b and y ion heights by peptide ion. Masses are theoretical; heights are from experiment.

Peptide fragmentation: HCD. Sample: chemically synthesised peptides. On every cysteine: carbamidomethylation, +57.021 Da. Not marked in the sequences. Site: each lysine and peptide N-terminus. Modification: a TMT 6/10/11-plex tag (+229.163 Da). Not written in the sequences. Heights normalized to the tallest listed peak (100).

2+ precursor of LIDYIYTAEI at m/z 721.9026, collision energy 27
132.102 4 y1+
261.145 13 y2+
332.182 6 y3+
343.254 1 b1+
433.229 5 y4+
456.338 3 b2+
571.365 10 b3+
596.293 3 y5+
734.429 39 b4+
847.513 100 b5+
1010.576 40 b6+
1111.624 18 b7+
1182.661 15 b8+
1311.703 5 b9+

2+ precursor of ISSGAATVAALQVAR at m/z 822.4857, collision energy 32
175.119 42 y1+
246.156 8 y2+
343.254 100 b1+
345.224 5 y3+
430.286 35 b2+
473.283 6 y4+
517.318 18 b3+
574.340 14 b4+
645.377 26 b5+
657.404 8 y6+
716.414 19 b6+
728.441 17 y7+
817.462 22 b7+
827.510 12 y8+
916.530 12 b8+
928.557 14 y9+
987.567 13 b9+
999.595 14 y10+
1058.604 14 b10+
1070.632 8 y11+
1127.653 17 y12+
1171.688 8 b11+
1214.685 17 y13+
1299.747 4 b12+
1301.717 54 y14+
1398.815 2 b13+
1469.853 4 b14+

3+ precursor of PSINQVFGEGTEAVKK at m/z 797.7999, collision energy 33
376.276 80 y1+
414.255 20 b2+
452.323 80 y4++
516.845 20 y5++
527.339 40 b3+
567.368 20 y6++
595.879 100 y7++
641.382 40 b4+
660.400 20 y8++
688.911 40 y9++
733.534 20 y2+
762.445 80 y10++
769.441 80 b5+
811.980 40 y11++
832.602 20 y3+
868.509 80 b6+
903.639 20 y4+
933.030 60 y13++
1008.562 20 b15++
1015.577 20 b7+
1190.751 20 y7+
1201.641 40 b9+

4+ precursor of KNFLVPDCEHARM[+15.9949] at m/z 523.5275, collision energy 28
166.053 8 y1+
265.629 15 y4++
294.218 5 b1++
322.154 5 y2+
351.239 8 b2++
393.191 18 y3+
410.165 32 y6++
424.773 25 b3++
481.315 55 b4++
516.205 27 y8++
530.250 22 y4+
530.850 100 b5++
566.973 12 b10+++
590.652 2 b11+++
636.889 58 b7++
642.686 8 b12+++
659.293 5 y5+
716.905 5 b8++
781.426 10 b9++
1031.403 5 y8+

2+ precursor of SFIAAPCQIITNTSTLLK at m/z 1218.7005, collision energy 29
317.202 7 b1+
376.276 24 y1+
464.271 16 b2+
489.360 12 y2+
577.355 30 b3+
602.444 6 y3+
648.392 50 b4+
703.492 5 y4+
719.429 100 b5+
790.524 8 y5+
816.482 2 b6+
859.490 5 y13++
891.571 7 y6+
895.008 2 y14++
976.512 3 b7+
1005.614 7 y7+
1104.571 7 b8+
1106.662 20 y8+
1217.655 12 b9+
1330.739 9 b10+
1332.830 7 y10+
1431.787 3 b11+
1460.889 3 y11+
1545.830 2 b12+
1620.919 1 y12+
1646.877 2 b13+
1717.972 47 y13+
1733.909 1 b14+
1789.009 10 y14+
1860.046 9 y15+
1948.041 1 b16+
1973.130 1 y16+

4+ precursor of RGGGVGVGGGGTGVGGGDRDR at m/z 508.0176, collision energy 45
175.119 100 y1+
193.639 3 b1++
223.627 33 y3++
279.172 22 b4++
290.146 27 y2+
328.706 10 b5++
338.162 8 y6++
357.216 68 b6++
366.673 21 y7++
386.271 10 b1+
406.751 27 b7++
416.207 15 y8++
435.261 52 b8++
444.718 32 y9++
446.247 6 y3+
463.772 53 b9++
492.283 61 b10++
495.242 8 y10++
500.314 5 b3+
520.794 59 b11++
523.752 9 y11++
552.263 11 y12++
557.336 40 b4+
571.317 17 b12++
580.774 11 y13++
599.828 14 b13++
609.284 40 y14++
656.404 15 b5+
675.317 5 y6+
687.329 5 y16++
713.426 55 b6+
732.338 15 y7+
812.494 7 b7+
869.515 4 b8+
1040.580 8 b11+